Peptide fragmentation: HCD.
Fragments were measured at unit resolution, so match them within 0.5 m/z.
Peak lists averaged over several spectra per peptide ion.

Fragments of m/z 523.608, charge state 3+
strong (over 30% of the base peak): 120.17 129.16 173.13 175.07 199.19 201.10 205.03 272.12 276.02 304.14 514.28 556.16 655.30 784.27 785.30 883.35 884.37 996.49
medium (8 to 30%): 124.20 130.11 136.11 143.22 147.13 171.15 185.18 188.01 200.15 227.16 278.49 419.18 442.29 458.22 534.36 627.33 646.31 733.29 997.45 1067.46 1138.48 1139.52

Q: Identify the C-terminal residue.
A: Arginine (R)

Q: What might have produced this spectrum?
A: ILGM(ox)AALVEVHDER (0.99)

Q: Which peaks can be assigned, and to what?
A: a2 at 199.19, y7 at 883.35, y2 at 304.14, y6 at 784.27, y8 at 996.49, y5 at 655.30, y1 at 175.07, y4 at 556.16, y7 13C at 884.37, y6 13C at 785.30, y9 at 1067.46, y10 at 1138.48, b2 at 227.16, y8 13C at 997.45, y3 at 419.18, y7^2 at 442.29, y9^2 at 534.36, y4^2 at 278.49, b9^2 at 458.22, y10 13C at 1139.52

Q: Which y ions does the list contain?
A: y1, y2, y3, y4, y5, y6, y7, y8, y9 and y10.